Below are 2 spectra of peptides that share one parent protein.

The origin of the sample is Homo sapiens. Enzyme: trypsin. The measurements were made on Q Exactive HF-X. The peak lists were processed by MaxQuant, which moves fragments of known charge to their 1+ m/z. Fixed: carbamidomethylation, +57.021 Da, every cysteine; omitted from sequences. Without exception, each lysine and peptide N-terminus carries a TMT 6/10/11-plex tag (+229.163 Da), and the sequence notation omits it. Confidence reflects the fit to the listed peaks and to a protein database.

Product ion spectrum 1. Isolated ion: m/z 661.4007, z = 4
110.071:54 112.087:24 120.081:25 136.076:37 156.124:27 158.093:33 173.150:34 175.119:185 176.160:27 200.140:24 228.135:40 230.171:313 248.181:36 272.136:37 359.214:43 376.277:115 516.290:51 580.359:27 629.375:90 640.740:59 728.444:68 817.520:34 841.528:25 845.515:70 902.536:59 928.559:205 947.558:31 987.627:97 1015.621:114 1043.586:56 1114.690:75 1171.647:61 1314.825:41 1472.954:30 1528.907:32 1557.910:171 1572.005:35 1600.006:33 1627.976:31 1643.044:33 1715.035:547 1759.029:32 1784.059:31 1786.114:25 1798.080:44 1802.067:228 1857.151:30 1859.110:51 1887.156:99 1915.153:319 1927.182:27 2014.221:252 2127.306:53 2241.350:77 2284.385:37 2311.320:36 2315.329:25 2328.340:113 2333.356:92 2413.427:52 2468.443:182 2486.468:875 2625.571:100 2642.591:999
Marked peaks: {"immonium R-NH3": 112.087, "y1-NH3": 158.093, "y1": 175.119, "int. IN-CO": 200.140, "int. IN": 228.135, "cleaved tag": 230.171, "y2-NH3": 272.136, "b1": 359.214, "y4": 516.290, "y5": 629.375, "y6": 728.444, "a3": 817.520, "y7": 841.528, "b3": 845.515, "b4": 902.536, "y8": 928.559, "a5": 987.627, "b5": 1015.621, "y9": 1043.586, "b6": 1114.690, "y10": 1171.647, "y11": 1528.907, "a8": 1572.005, "b8": 1600.006, "y12": 1627.976, "b9": 1715.035, "b10-H2O": 1784.059, "y14": 1798.080, "b10": 1802.067, "a11": 1887.156, "b11": 1915.153, "b12": 2014.221, "b13": 2127.306, "b14": 2241.350, "y16": 2284.385, "p": 2642.591}
First choice: EKEGIVKQDSLVINLNR
ID confidence: near certain, 99%

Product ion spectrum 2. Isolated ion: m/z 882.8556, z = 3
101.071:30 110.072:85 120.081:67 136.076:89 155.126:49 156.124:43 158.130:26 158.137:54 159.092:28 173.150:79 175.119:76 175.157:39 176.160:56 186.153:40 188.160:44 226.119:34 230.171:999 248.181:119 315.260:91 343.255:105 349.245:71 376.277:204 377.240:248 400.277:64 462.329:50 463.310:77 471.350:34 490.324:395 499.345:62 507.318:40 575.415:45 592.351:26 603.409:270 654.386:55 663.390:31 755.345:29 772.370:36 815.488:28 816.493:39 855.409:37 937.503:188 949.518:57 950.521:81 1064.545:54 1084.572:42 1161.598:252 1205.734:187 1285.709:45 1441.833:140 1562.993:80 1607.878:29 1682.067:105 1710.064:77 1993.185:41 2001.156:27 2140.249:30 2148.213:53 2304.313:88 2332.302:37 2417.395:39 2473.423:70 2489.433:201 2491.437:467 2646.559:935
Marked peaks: {"immonium F": 120.081, "cleaved tag": 230.171, "a1": 315.260, "b1": 343.255, "y1": 376.277, "b2": 400.277, "a3": 471.350, "b3": 499.345, "y2": 507.318, "y3": 654.386, "y6": 937.503, "y7": 1084.572, "b7": 1205.734, "y8": 1441.833, "b8": 1562.993, "a9": 1682.067, "b9": 1710.064, "b12": 1993.185, "y11": 2001.156, "b13": 2140.249, "y12": 2148.213, "y14": 2304.313, "p": 2646.559}
First choice: IGVFSKDKFPGEFMK
ID confidence: near certain, 99%

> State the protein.
FACT complex subunit SPT16 (SUPT16H, Q9Y5B9).

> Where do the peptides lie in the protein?
IGVFSKDKFPGEFMK (134-148), EKEGIVKQDSLVINLNR (641-657).

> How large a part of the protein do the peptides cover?
They account for 32 of the protein's 1047 residues (3%).